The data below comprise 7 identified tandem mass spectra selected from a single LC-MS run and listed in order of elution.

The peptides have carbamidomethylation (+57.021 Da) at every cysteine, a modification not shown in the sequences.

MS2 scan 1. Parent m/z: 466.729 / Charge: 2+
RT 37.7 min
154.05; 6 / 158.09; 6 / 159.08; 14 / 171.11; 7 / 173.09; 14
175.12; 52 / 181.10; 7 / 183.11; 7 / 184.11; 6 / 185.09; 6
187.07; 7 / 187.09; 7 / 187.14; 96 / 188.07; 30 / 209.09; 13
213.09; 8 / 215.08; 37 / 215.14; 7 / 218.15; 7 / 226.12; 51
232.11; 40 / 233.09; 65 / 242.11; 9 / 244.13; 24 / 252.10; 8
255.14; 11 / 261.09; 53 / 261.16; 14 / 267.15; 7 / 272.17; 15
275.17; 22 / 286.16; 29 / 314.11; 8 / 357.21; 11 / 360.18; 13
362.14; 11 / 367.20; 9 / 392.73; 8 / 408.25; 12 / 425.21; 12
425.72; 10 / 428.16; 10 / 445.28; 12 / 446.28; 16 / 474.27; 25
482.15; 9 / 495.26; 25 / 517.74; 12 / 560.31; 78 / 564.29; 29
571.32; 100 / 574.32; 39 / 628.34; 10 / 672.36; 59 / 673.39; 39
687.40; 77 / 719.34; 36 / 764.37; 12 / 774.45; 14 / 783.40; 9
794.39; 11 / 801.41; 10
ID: METPTTPR
P(correct): 99%
PTMs: none | Calculated monoisotopic mass: 931.4433 Da | Order not fixed by the main ion series: none
Assigned peaks: 158.09 is y1-NH3+, 175.12 is y1+, 233.09 is a2+, 255.14 is y2-NH3+, 261.09 is b2+, 272.17 is y2+, 286.16 is y5++, 362.14 is b3+, 474.27 is y4+, 571.32 is y5+, 672.36 is y6+, 783.40 is y7-H2O+, 801.41 is y7+
Likely also present: DKLEGLGAK, 2+, precursor 465.77. Ions: 218.15 is y2+, 244.13 is b2+, 275.17 is y3+, 357.21 is b3+, 445.28 is y5+, 574.32 is y6+, 687.40 is y7+

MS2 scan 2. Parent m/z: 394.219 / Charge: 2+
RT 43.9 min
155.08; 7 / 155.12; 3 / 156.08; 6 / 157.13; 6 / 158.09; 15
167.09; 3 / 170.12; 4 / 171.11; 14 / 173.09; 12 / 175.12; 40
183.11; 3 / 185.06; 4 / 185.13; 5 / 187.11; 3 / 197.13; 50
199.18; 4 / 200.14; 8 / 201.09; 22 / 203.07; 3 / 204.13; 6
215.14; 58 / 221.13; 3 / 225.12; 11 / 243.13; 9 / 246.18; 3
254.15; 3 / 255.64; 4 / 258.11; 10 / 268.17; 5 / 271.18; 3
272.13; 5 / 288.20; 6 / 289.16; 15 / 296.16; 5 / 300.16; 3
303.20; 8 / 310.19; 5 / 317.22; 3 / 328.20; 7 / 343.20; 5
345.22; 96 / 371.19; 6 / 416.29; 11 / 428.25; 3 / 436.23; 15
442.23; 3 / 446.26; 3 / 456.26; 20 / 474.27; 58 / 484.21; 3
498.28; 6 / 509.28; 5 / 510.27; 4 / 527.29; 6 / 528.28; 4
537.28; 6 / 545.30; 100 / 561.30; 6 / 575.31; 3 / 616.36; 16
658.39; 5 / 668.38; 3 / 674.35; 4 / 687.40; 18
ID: ELAEGIR
P(correct): 99%
PTMs: none | Calculated monoisotopic mass: 786.4236 Da | Order not fixed by the main ion series: none
Assigned peaks: 157.13 is internal LA-CO, 158.09 is y1-NH3+, 171.11 is internal GI, 173.09 is internal AE-CO, 175.12 is y1+, 185.13 is internal LA, 201.09 is internal AE, 215.14 is a2+, 225.12 is b2-H2O+, 243.13 is b2+, 258.11 is internal AEG, 271.18 is y2-NH3+, 288.20 is y2+, 296.16 is b3-H2O+, 300.16 is internal EGI, 328.20 is y3-NH3+, 345.22 is y3+, 371.19 is internal LAEG, 456.26 is y4-H2O+, 474.27 is y4+, 527.29 is y5-H2O+, 528.28 is y5-NH3+, 545.30 is y5+, 658.39 is y6+

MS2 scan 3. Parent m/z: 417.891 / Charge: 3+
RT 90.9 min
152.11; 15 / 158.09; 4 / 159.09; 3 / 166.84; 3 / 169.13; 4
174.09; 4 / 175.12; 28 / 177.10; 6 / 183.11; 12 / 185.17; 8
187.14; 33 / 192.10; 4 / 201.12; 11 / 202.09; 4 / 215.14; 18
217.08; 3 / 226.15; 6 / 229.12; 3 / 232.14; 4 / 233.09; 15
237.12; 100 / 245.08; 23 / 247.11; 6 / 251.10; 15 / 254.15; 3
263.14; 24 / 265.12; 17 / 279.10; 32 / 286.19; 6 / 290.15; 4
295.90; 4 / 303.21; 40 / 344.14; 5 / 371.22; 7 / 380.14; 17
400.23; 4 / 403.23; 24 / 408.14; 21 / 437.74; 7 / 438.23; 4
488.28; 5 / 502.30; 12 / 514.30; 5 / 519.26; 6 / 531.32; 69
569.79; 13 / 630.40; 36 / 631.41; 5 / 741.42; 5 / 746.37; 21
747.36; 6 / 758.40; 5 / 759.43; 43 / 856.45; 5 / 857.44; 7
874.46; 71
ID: LTYDEVLDRK
P(correct): 99%
PTMs: none | Calculated monoisotopic mass: 1250.6507 Da | Order not fixed by the main ion series: L7-D8, R9-K10
Assigned peaks: 187.14 is a2+, 201.12 is internal EV-CO, 215.14 is b2+, 217.08 is internal DE-CO, 229.12 is internal EV, 237.12 is internal TY-CO, 245.08 is internal DE, 247.11 is internal TY-H2O, 251.10 is internal YD-CO, 265.12 is internal TY, 279.10 is internal YD, 286.19 is y2-NH3+, 303.21 is y2+, 344.14 is internal DEV, 371.22 is y6-H2O++, 380.14 is internal TYD, 400.23 is y3-H2O+, 408.14 is internal YDE, 437.74 is y7++, 514.30 is y4-NH3+, 519.26 is y8++, 531.32 is y4+, 569.79 is y9++, 630.40 is y5+, 741.42 is y6-H2O+, 759.43 is y6+, 856.45 is y7-H2O+, 857.44 is y7-NH3+, 874.46 is y7+

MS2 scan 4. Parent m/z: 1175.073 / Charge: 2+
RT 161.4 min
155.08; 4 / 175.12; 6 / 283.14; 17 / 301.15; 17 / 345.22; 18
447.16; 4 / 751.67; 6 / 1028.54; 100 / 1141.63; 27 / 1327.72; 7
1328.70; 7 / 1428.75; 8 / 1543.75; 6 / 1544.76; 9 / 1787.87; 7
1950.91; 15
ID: ATQVYDQDTWLPQETLDAVR
P(correct): 90%
PTMs: none | Calculated monoisotopic mass: 2348.1285 Da | Order not fixed by the main ion series: A1-Q3, V4-Q7, P12-D17, A18-V19
Assigned peaks: 155.08 is b2-H2O+, 175.12 is y1+, 283.14 is b3-H2O+, 301.15 is b3+, 345.22 is y3+, 1028.54 is y9+, 1141.63 is y10+, 1327.72 is y11+, 1428.75 is y12+, 1543.75 is y13+, 1544.76 is y13+ M+1

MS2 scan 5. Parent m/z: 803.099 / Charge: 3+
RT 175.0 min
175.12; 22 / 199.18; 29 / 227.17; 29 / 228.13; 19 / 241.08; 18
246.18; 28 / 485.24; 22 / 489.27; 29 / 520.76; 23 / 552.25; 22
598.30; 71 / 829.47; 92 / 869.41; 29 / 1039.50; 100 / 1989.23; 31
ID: KDVNPDEAVAVGAAIQGAVLAGDVK
P(correct): 90%
PTMs: none | Calculated monoisotopic mass: 2406.2755 Da | Order not fixed by the main ion series: K1-A10, V11-G12, A13-Q16, G17-L20, A21-D23, V24-K25
Assigned peaks: 228.13 is internal AVG, 246.18 is y2+, 489.27 is y5+, 598.30 is b12++, 829.47 is y9+, 1039.50 is b10+

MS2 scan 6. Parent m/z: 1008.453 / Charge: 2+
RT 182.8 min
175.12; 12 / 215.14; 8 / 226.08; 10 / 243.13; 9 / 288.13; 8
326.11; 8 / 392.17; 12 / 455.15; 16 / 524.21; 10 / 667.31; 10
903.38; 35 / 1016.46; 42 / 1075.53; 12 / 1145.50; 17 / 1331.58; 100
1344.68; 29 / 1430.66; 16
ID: ENGGDLVWELGSGYFGCR
P(correct): 90%
PTMs: only the fixed ones | Calculated monoisotopic mass: 2014.8843 Da | Order not fixed by the main ion series: E1-L6, G11-F15, G16-C17
Assigned peaks: 175.12 is y1+, 215.14 is internal EL-CO, 226.08 is b2-H2O+, 243.13 is internal EL, 392.17 is y3+, 455.15 is b5-H2O+, 667.31 is b7-H2O+, 903.38 is y8+, 1016.46 is y9+, 1145.50 is y10+, 1331.58 is y11+, 1430.66 is y12+

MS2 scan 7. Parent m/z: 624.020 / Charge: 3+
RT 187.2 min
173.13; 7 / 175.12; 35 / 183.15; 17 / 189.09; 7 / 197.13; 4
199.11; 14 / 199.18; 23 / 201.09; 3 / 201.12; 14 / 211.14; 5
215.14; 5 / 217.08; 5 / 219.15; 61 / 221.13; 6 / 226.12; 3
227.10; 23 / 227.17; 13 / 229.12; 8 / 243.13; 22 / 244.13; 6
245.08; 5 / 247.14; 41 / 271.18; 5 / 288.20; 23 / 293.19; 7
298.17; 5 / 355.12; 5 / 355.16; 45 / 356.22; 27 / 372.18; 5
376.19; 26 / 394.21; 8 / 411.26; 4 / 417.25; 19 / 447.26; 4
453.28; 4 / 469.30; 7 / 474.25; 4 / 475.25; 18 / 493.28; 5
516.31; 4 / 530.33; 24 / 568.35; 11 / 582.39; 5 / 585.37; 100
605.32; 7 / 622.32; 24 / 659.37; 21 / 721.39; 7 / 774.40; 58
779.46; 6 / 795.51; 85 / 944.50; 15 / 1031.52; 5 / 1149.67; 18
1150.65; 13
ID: FVFVEVPEQPLPSLLR
P(correct): 99%
PTMs: none | Calculated monoisotopic mass: 1869.0400 Da | Order not fixed by the main ion series: F1-V2, P7-Q9, P10-L11, P12-L14
Assigned peaks: 173.13 is internal SL-CO, 175.12 is y1+, 183.15 is internal PL-CO, 197.13 is internal VP, 199.11 is internal PE-CO, 201.12 is internal SL, 211.14 is internal PL, 219.15 is a2+, 226.12 is internal QP, 227.10 is internal PE, 229.12 is internal VE, 247.14 is b2+, 271.18 is y2-NH3+, 288.20 is y2+, 293.19 is y5++, 298.17 is internal LPS, 355.16 is internal PEQ, 376.19 is internal FVE, 394.21 is b3+, 411.26 is internal LPSL, 453.28 is y8-H2O++, 475.25 is internal VFVE, 493.28 is b4+, 568.35 is y5-NH3+, 585.37 is y5+, 622.32 is b5+, 721.39 is b6+, 795.51 is y7+, 1149.67 is y10+
Likely also present: LIELLEESGIDELEIR, 3+, precursor 624.34. Ions: 227.17 is b2+, 356.22 is b3+, 417.25 is y3+, 469.30 is b4+, 530.33 is y4+, 582.39 is b5+, 774.40 is y6+, 944.50 is y8+

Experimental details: Organism of origin: Pseudomonas aeruginosa PAO1. The sample: material: cells; medium: M9 minimal medium; time: 16 h (mid-log phase). Proteolysis was carried out with trypsin. MS used: Q Exactive.